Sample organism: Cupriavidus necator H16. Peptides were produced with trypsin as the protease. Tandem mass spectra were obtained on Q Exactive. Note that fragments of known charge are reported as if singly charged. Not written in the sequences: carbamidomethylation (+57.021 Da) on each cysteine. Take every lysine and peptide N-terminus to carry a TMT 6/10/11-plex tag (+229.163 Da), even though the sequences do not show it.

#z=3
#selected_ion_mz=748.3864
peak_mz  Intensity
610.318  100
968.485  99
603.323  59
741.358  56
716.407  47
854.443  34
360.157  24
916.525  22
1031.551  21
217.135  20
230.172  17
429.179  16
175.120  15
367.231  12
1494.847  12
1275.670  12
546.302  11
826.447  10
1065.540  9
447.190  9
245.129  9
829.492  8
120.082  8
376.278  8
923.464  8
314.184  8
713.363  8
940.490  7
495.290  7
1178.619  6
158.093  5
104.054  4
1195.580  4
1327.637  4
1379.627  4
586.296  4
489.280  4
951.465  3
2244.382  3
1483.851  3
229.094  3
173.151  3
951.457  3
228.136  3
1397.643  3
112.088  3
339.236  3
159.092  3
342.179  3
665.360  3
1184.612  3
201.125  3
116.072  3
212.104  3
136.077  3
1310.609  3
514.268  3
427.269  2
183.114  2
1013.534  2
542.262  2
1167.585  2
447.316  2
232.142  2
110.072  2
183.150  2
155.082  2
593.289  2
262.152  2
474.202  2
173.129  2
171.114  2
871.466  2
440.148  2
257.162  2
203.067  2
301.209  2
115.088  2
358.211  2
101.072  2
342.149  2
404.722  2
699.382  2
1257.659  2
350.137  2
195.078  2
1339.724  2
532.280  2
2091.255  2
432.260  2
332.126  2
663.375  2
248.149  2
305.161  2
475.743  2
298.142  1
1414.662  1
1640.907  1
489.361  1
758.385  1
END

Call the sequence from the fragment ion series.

Precursor at m/z 748.3864 and 3+, hence neutral mass 2242.137 Da.

We read the y series from the C-terminus, starting from water plus a proton (19.018):
y1 175.120: +156.102 = R
y2 262.152: +87.032 = S
y4 432.260: +170.108 = a gap, perhaps A + V, or G + L/I
y5 489.280: +57.020 = G
y6 546.302: +57.022 = G
y7 603.323: +57.021 = G
y8 716.407: +113.084 = L/I
y9 829.492: +113.085 = L/I
y10 916.525: +87.033 = S
y11 1031.551: +115.026 = D
y12 1178.619: +147.068 = F
y13 1275.670: +97.051 = P
From the last y ion to the whole peptide (MH+): 967.47 = a gap (residues unknown)

The b series goes from the N-terminus, and its starting value is a proton (1.007):
b1 367.231: +366.224 = H with the terminal +229.16
b2 495.290: +128.059 = Q
b3 610.318: +115.028 = D
b4 741.358: +131.040 = M
b5 854.443: +113.085 = L/I
b6 968.485: +114.042 = N
b7 1065.540: +97.055 = P
b9 1327.637: +262.097 = a gap, perhaps D + F, or M + M
b10 1414.662: +87.025 = S

That gives HQDMLNPFDSLLGGG<170.108>SR; these steps do not settle the rest. L is written for L/I.

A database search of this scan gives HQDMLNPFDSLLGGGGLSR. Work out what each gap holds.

Gap 170.108 -> GL (170.106)
Its calculated mass is 2242.137 Da, and the precursor gives 2242.137.

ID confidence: secure, 99%
Peaks accounted for: 101.072 -> Q immonium; 104.054 -> M immonium; 110.072 -> H immonium; 112.088 -> R-NH3 immonium; 120.082 -> F immonium; 158.093 -> y1-NH3; 171.114 -> int(LG); 173.129 -> int(SL-CO); 175.120 -> y1; 183.114 -> int(SL-H2O); 201.125 -> int(SL); 203.067 -> int(DS); 212.104 -> int(NP); 228.136 -> int(LN); 229.094 -> int(GGGG); 230.172 -> intact tag; 245.129 -> y2-NH3; 248.149 -> b2++; 262.152 -> y2; 332.126 -> int(FDS-H2O); 339.236 -> a1; 350.137 -> int(FDS); 358.211 -> y3-NH3; 360.157 -> int(DML); 367.231 -> b1; 432.260 -> y4; 447.190 -> int(PFDS); 474.202 -> int(DMLN); 475.743 -> b6-H2O++; 489.280 -> y5; 495.290 -> b2; 546.302 -> y6; 586.296 -> y7-NH3; 593.289 -> b3-NH3; 603.323 -> y7; 610.318 -> b3; 699.382 -> y8-NH3; 713.363 -> a4; 716.407 -> y8; 741.358 -> b4; 826.447 -> a5; 829.492 -> y9; 854.443 -> b5; 916.525 -> y10; 940.490 -> a6; 951.457 -> b6-NH3; 968.485 -> b6; 1013.534 -> y11-H2O; 1031.551 -> y11; 1065.540 -> b7; 1178.619 -> y12; 1195.580 -> b8-NH3; 1257.659 -> y13-H2O; 1275.670 -> y13; 1310.609 -> b9-NH3; 1327.637 -> b9; 1397.643 -> b10-NH3; 1414.662 -> b10